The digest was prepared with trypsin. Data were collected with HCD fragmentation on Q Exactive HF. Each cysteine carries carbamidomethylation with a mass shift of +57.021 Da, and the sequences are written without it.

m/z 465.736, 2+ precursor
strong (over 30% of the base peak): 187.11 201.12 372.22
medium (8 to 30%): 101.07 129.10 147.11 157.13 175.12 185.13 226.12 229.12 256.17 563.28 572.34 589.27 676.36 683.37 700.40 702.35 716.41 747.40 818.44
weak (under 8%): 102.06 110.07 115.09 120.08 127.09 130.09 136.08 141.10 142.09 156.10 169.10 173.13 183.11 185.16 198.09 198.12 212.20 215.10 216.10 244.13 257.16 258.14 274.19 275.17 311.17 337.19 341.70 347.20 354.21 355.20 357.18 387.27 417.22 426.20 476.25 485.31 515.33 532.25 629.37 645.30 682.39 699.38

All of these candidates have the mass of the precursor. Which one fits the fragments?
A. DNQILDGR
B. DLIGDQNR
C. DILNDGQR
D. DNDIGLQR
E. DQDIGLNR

The answer is B.

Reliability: 0.99
Peak assignments: 201.12 = a2, 589.27 = y5, 229.12 = b2, 101.07 = Imm-Q, 175.12 = y1, 702.35 = y6, 417.22 = y3, 532.25 = y4
Likely co-fragmented peptide: LAAISEATR/2 at m/z 466.26, with 185.13 = b2, 256.17 = b3, 347.20 = y3, 476.25 = y4, 563.28 = y5, 676.36 = y6, 747.40 = y7, 818.44 = y8